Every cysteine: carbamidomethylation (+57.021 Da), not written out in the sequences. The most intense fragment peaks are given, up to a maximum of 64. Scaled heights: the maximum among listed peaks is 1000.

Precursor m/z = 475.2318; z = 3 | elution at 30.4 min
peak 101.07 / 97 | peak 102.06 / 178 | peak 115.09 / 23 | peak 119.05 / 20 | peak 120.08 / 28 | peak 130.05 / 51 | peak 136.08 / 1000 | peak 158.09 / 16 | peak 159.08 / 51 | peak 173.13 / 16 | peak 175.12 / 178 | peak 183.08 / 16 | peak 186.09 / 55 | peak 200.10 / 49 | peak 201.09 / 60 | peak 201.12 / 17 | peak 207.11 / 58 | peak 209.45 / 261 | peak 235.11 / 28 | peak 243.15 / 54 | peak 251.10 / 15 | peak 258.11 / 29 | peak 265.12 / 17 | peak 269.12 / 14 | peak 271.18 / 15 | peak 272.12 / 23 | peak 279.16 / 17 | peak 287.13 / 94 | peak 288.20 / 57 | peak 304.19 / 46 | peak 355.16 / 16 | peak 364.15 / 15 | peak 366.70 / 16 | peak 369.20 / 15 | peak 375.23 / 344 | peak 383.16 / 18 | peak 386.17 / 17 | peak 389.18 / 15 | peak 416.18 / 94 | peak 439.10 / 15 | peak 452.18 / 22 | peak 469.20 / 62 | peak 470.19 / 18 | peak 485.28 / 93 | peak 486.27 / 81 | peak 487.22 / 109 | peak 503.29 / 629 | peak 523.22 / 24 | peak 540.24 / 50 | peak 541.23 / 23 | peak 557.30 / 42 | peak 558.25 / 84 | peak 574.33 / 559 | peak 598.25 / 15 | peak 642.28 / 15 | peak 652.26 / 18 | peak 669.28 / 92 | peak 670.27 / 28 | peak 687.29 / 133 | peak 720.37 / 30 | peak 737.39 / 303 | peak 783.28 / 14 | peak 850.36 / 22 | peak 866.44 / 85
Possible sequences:
1. TGQEAAEYAQSLR	99%
Calculated monoisotopic mass: 1422.6739 Da
Precursor error: -0.2 ppm
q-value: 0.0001
Protein: Aspartyl/glutamyl-tRNA(Asn/Gln) amidotransferase subunit B (gatB, P74215)
Protein positions: 179-191
Neutral mass: 1422.674 Da
Order taken from the database: T1-G2
Assigned peaks:
immonium Q: 101.07
immonium E: 102.06
immonium Y: 136.08
y1-NH3: 158.09
b2: 159.08
internal SL-CO: 173.13
y1: 175.12
internal EA-H2O: 183.08
internal GQ: 186.09
internal AQ: 200.10
internal EA: 201.09
internal SL: 201.12
internal YA-CO: 207.11
internal YA: 235.11
y4-H2O²⁺: 243.15
internal QE: 258.11
b3-H2O: 269.12
y2-NH3: 271.18
internal EAA: 272.12
y5-NH3²⁺: 279.16
b3: 287.13
y2: 288.20
internal AEY: 364.15
y6²⁺: 369.20
y3: 375.23
internal GQEA: 386.17
b4: 416.18
b5-H2O: 469.20
b5-NH3: 470.19
y4-H2O: 485.28
y4-NH3: 486.27
b5: 487.22
y4: 503.29
b6-H2O: 540.24
b6-NH3: 541.23
y5-NH3: 557.30
b6: 558.25
y5: 574.33
b7-H2O: 669.28
b7-NH3: 670.27
b7: 687.29
y6-NH3: 720.37
y6: 737.39
b8: 850.36
y7: 866.44

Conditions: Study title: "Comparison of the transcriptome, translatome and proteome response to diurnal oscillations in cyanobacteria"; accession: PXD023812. Sample source (organism): Synechocystis sp. PCC 6803 substr. GT-I. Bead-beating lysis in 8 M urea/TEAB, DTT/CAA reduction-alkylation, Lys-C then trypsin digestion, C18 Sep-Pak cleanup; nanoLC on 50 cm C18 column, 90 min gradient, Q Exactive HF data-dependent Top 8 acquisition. Experimental condition: strain: PCC 6803 substrain GT-I; material: cells; medium: BG-11; setting: turbidostat photobioreactor, artificial day-night light regime, 7% CO2. The proteins underwent trypsin digestion. Precursors were fragmented using HCD; instrument: Q Exactive HF.